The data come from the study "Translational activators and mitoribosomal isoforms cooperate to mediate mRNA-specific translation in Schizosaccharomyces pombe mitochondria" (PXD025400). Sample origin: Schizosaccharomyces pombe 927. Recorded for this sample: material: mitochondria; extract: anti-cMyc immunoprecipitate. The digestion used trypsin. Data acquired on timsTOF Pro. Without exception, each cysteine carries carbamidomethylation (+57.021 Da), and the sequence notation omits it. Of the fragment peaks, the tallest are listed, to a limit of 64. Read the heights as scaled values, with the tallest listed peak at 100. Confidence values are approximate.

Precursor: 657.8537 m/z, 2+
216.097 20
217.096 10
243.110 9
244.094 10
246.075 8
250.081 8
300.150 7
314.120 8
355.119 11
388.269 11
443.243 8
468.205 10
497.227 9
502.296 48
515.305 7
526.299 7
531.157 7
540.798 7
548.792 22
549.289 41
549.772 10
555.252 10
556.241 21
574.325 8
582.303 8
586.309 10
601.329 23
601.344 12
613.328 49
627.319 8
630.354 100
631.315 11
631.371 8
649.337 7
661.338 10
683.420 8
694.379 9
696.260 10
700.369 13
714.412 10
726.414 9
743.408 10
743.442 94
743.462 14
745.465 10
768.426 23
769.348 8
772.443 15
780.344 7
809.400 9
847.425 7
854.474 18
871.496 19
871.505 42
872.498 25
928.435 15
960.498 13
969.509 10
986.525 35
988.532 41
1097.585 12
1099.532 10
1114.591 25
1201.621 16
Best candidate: LSQDQLQDLVR 0.99
Chemical formula: C55H95N17O20
Monoisotopic mass: 1313.6939 Da
Explained intensity: 49%
From protein: Calcium-binding protein NCS-1 (ncs1, Q09711)
Protein positions: 8-18
Residues whose order the peaks leave open: L9-R11
Marked peaks: 502.296 (y4), 630.354 (y5), 743.442 (y6), 871.496 (y7), 986.525 (y8), 1114.591 (y9), 1201.621 (y10), 928.435 (b8), 613.328 (y5-17), 726.414 (y6-17), 854.474 (y7-17), 969.509 (y8-17), 548.792 (y9-18^2), 549.289 (y9-17^2), 649.337 (prec-17^2), 216.097 (int. SQ), 244.094 (int. QD)